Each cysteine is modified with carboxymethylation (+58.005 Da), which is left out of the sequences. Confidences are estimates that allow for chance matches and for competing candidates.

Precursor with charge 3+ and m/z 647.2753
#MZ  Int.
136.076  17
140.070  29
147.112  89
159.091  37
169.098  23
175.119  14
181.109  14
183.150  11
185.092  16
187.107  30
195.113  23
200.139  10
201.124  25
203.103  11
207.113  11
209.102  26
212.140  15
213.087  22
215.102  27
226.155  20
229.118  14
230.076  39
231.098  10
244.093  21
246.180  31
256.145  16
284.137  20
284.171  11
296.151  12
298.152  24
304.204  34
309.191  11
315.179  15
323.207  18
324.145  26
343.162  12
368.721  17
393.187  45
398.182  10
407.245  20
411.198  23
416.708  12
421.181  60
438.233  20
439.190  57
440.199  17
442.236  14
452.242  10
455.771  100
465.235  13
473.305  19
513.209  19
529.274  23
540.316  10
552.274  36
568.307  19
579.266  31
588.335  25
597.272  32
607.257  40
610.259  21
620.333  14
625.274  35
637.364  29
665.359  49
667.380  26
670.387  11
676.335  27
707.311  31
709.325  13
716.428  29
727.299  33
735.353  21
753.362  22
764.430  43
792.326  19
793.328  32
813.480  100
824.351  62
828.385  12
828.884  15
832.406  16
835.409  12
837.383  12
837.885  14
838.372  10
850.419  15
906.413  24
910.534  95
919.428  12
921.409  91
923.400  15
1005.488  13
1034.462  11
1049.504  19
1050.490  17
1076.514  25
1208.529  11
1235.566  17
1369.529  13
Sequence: VDIDQCSSDGWFSGTHK (confidence 90%)
PTMs: only the fixed ones; Monoisotopic mass: 1938.8054 Da; Share of listed intensity explained: 12%; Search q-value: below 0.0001; Precursor neutral mass: 1938.804 Da; Residues the ladder does not order: V1-D2, I3-Q5, G10-W11, G14-T15
Matched peaks:
  147.112 y1
  159.091 immonium W
  187.107 a2
  215.102 b2
  284.171 y2
  442.236 y4
  529.274 y5
  676.335 y6
  919.428 y8
  1034.462 y9
  1208.529 y11
  1369.529 y12

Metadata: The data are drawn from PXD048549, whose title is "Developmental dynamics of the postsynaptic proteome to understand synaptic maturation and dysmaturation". Organisms in this study: Callithrix jacchus and Mus musculus. The sample: health: normal; time: adult; extract: postsynaptic density fraction. Proteins were proteolysed with trypsin. MS/MS on Q Exactive HF-X, fragmentation by HCD.